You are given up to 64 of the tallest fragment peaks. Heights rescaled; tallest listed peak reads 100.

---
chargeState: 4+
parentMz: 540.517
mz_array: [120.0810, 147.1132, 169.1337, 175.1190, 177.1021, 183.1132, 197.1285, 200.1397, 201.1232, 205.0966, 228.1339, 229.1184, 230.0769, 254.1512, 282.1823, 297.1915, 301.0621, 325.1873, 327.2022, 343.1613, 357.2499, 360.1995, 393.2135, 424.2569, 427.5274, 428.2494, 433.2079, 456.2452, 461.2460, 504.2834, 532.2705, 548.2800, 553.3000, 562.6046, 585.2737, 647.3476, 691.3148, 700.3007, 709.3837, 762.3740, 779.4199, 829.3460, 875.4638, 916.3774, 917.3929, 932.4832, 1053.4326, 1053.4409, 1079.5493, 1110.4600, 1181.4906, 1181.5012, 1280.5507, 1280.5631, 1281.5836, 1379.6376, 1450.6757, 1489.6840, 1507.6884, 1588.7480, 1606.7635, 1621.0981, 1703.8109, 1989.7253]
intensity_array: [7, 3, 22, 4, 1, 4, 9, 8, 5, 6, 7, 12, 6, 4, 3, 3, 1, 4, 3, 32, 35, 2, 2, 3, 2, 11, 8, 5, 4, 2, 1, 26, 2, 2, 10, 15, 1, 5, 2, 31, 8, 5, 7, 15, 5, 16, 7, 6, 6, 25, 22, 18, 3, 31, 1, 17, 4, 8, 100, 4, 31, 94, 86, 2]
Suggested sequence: LDNIPVGAVVAGHSEDSGHER
Match confidence: 99%
Chemical formula: C90H143N29O33 | Calculated monoisotopic mass: 2158.0403 Da | Share of listed intensity explained: 61% | Bond coverage: 16 of 20 | Observed mass: 2158.039 Da
Matched peaks:
1507.6884	y15
1703.8109	y17
343.1613	b3
1280.5631	y12
1606.7635	y16
1110.4600	y10
1181.4906	y11
169.1337	internal PV-CO
1379.6376	y13
916.3774	y8
229.1184	b2
428.2494	a4
585.2737	y5
197.1285	internal PV
200.1397	internal NI-CO
1489.6840	y15-H2O
1053.4326	y9
228.1339	internal NI
230.0769	internal DN
829.3460	y7
700.3007	y6
201.1232	a2
456.2452	b4
1450.6757	y14
254.1512	internal PVG
175.1190	y1
325.1873	internal NIP
1588.7480	y16-H2O
327.2022	internal VGAV
424.2569	internal NIPV
709.3837	b7
427.5274	y12+++
553.3000	b5

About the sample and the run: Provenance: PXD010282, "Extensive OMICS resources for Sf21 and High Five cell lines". Species listed for the study: Spodoptera frugiperda and Trichoplusia ni. Experimental condition: strain: High Five; material: cells; extract: tryptic peptides, high pH reversed-phase prefractionated; method: MaxQuant Andromeda peak list, HCD FTMS. Peptides were generated by digestion with trypsin. Fragment peaks have been charge-reduced to 1+ wherever their charge could be determined.